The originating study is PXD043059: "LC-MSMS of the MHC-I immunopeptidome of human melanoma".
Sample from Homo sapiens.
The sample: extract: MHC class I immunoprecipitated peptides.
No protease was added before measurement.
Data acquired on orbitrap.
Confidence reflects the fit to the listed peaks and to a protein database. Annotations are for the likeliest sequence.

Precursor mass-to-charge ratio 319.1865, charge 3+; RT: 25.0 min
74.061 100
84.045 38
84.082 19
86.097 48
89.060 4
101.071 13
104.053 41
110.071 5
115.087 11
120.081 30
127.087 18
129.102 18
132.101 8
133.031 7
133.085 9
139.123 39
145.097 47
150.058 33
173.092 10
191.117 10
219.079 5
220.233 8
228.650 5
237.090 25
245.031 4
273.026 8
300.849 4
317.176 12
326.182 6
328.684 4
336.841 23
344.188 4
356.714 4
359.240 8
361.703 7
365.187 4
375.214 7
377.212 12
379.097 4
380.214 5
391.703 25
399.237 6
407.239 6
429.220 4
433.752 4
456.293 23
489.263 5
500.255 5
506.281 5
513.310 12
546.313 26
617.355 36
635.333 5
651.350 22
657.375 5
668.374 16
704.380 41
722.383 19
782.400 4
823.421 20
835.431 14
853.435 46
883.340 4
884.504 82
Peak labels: 132.101 is y1, 359.240 is y3, 456.293 is y4, 228.650 is y4^2, 513.310 is y5, 657.375 is y7, 407.239 is y8^2, 884.504 is y9, 500.255 is b6, 377.212 is b8^2, 433.752 is y9-H2O^2, 115.087 is a2, 86.097 is immonium L/I
First choice: AARGSGPRAL (99%)
Calculated mass: 954.5359 Da | Precursor error: +1.8 ppm | Matched intensity: 21% | Bonds covered: 8 of 9 | Species: Homo sapiens